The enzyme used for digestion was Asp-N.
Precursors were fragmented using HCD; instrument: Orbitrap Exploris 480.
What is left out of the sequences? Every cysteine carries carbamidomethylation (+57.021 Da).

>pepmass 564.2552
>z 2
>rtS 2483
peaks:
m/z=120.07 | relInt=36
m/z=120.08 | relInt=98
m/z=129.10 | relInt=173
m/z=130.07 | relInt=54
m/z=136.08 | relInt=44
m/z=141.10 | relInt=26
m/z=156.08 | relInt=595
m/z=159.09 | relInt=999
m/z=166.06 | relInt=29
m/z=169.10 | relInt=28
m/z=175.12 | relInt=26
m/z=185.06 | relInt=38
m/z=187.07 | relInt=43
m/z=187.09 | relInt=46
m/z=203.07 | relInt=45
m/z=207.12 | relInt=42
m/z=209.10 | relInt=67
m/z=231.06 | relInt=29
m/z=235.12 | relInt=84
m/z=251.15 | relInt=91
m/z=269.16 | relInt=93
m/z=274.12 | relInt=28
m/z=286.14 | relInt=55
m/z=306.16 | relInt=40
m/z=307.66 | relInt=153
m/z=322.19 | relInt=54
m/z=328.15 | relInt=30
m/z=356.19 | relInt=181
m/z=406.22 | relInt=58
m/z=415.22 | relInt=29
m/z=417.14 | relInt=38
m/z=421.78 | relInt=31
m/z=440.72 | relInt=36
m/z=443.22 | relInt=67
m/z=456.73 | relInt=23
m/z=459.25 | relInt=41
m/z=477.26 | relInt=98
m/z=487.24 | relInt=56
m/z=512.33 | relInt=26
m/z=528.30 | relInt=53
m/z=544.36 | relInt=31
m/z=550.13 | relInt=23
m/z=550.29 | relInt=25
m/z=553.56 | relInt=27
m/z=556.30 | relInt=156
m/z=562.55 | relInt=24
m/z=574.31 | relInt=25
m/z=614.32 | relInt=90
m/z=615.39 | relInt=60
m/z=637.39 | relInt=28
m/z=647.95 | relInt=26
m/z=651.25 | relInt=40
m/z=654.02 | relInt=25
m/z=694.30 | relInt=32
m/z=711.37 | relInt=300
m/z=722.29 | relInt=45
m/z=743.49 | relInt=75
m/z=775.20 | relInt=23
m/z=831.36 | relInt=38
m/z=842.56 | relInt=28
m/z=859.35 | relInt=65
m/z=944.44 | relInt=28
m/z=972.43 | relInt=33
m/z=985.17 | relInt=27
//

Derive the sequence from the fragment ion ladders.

With m/z 564.2552 and charge 2+, the precursor has a neutral mass of 1126.496 Da.

Starting from water plus a proton (19.018), the y series reads from the C-terminus:
y1 156.08: +137.06 = H
y2 269.16: +113.08 = L/I
y3 406.22: +137.06 = H
y4 477.26: +71.04 = A
y5 614.32: +137.06 = H
y6 711.37: +97.05 = P
The whole peptide (MH+) lies 416.13 above the last y ion, matching an unresolved gap

Stepping through the b ions from the N-terminus, beginning from a proton (1.007):
b2 231.06: +230.05 = a gap consistent with D + D
b3 417.14: +186.08 = W
b5 651.25: +234.11 = a mass that would fit A + Y, or F + S, or H + P
b6 722.29: +71.04 = A
b7 859.35: +137.06 = H
b8 972.43: +113.08 = L/I
Step from the last b ion to MH+ less water: 137.06 = H

The steps fix [230.05 Da]WPHAHLH, where a mass stands for residues that they leave open. Read L as L or I.

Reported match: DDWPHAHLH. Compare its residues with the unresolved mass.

Gap 230.05 -> DD (230.054)
Peptide mass: 1126.494 Da (calculated).

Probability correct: 99%
Peaks accounted for: 156.08 (y1), 159.09 (immonium W), 203.07 (a2), 207.12 (internal PH-CO), 209.10 (internal HA), 231.06 (b2), 235.12 (internal PH), 251.15 (y2-H2O), 269.16 (y2), 306.16 (internal PHA), 307.66 (y5^2), 322.19 (internal AHL), 356.19 (y6^2), 406.22 (y3), 417.14 (b3), 443.22 (internal PHAH), 459.25 (y4-H2O), 477.26 (y4), 556.30 (internal PHAHL), 614.32 (y5), 651.25 (b5), 694.30 (a6), 711.37 (y6), 722.29 (b6), 831.36 (a7), 859.35 (b7), 944.44 (a8), 972.43 (b8)